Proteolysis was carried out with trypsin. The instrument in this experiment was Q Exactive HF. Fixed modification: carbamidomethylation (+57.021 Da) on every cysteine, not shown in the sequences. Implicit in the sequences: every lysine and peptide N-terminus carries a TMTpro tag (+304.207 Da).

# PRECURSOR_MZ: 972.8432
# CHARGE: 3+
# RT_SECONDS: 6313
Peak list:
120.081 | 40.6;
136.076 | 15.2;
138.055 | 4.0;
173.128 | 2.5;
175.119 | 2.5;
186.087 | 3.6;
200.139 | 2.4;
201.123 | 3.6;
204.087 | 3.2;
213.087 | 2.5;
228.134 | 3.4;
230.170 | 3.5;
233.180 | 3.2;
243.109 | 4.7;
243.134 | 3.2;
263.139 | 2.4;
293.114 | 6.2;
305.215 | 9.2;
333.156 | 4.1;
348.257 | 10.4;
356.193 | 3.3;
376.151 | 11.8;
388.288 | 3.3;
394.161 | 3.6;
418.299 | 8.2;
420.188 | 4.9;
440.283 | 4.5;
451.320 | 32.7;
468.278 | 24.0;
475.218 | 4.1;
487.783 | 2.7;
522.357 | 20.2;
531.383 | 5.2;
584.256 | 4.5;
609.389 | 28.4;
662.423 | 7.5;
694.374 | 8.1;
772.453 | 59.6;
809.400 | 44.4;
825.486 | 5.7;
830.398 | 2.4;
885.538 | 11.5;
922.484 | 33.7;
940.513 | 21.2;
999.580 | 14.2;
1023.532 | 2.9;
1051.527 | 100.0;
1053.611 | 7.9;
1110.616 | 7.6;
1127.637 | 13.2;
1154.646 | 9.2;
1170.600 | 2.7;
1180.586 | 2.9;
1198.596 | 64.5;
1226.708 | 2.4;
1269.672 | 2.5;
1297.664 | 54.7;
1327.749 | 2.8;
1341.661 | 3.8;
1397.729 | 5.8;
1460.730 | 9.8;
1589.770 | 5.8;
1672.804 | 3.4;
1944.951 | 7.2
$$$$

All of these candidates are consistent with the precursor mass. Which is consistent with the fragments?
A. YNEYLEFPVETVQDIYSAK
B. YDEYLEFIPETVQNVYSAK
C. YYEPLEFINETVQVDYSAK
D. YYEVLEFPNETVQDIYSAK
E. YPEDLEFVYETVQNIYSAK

Answer: E
b and y ion matches: 6 for A, 5 for B, 5 for C, 7 for D and 18 for E.

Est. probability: 99%
Peak labels: 451.32 -> y1; 522.36 -> y2; 609.39 -> y3; 772.45 -> y4; 885.54 -> y5; 999.58 -> y6; 1127.64 -> y7; 1226.71 -> y8; 1327.75 -> y9; 468.28 -> b1; 694.37 -> b3; 809.40 -> b4; 922.48 -> b5; 1051.53 -> b6; 1198.60 -> b7; 1297.66 -> b8; 1460.73 -> b9; 1589.77 -> b10; 1110.62 -> y7-NH3; 1180.59 -> b7-H2O; 1672.80 -> b11-H2O; 440.28 -> a1; 1023.53 -> a6; 1170.60 -> a7; 1269.67 -> a8; 173.13 -> internal TV-CO; 200.14 -> internal VQ-CO; 201.12 -> internal TV; 228.13 -> internal VQ; 243.11 -> internal QN; 243.13 -> internal LE; 263.14 -> internal VY; 293.11 -> internal YE; 356.19 -> internal QNI; 376.15 -> internal YET-H2O; 394.16 -> internal YET; 584.26 -> internal PEDLE; 120.08 -> imm. F; 136.08 -> imm. Y; 305.22 -> cleaved tag